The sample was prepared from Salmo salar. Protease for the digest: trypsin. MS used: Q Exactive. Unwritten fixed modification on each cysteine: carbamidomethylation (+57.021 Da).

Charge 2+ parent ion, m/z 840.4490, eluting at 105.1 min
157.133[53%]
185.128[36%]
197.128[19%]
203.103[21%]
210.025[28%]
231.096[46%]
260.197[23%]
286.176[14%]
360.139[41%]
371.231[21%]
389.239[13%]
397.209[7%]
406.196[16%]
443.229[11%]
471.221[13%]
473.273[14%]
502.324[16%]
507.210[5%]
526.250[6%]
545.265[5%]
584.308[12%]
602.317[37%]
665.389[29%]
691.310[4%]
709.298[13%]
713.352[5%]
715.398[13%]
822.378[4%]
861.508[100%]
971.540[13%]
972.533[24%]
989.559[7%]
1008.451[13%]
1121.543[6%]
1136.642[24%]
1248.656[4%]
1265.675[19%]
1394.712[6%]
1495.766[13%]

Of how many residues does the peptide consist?
Residue count: 14.

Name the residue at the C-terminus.
Lysine, i.e. K.

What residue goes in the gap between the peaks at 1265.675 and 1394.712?
Measured gap 129.037 versus residue mass 129.043: a match to glutamate (E).

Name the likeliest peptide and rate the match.
AITEEFQPVYLELK
Posterior probability: 0.99

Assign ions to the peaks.
y7 = 861.508, a2 = 157.133, int TE = 231.096, int TEE = 360.139, int PVYLE = 602.317, b2 = 185.128, y5 = 665.389, y8-NH3 = 972.533, y9 = 1136.642, y2 = 260.197, int TE-CO = 203.103, y3-H2O = 371.231, y10 = 1265.675, int PV = 197.128, y4 = 502.324, int YLE = 406.196, b3 = 286.176, int PVYL = 473.273, y12 = 1495.766, y3 = 389.239, int PVYLEL = 715.398, y8 = 989.559, b4-H2O = 397.209, y11 = 1394.712, b5-H2O = 526.250, int TEEF = 507.210, y10-NH3 = 1248.656

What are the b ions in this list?
b2 and b3.